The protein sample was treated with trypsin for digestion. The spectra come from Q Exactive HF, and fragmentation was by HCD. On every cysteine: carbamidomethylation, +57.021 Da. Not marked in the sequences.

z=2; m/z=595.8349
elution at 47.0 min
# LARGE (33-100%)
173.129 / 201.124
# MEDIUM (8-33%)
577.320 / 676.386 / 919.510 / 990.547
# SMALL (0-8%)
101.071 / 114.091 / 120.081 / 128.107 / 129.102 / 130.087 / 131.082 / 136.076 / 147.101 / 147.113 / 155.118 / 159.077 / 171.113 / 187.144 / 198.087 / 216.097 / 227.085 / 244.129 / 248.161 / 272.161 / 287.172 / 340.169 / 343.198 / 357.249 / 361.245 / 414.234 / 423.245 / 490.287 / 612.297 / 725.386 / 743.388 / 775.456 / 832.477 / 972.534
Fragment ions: 147.113 y_1, 248.161 y_2, 361.245 y_3, 490.287 y_4, 577.320 y_5, 676.386 y_6, 775.456 y_7, 832.477 y_8, 919.510 y_9, 990.547 y_10, 201.124 b_2, 272.161 b_3, 129.102 y_1-H2O, 130.087 y_1-NH3, 972.534 y_10-H2O, 173.129 a_2, 131.082 internal AS-CO, 159.077 internal AS, 171.113 internal VA, 198.087 internal ASG-H2O, 216.097 internal ASG, 244.129 internal SGV, 343.198 internal SGVV
Likeliest peptide: TVASGVVSEITK [very high]
PTMs: none; Chemical formula: C51H91N13O19; Monoisotopic mass: 1189.6554 Da; Matched intensity: 86%; Cleavages seen: 10 of 11; Neutral mass: 1189.655 Da; Residues whose order the peaks leave open: T1-V2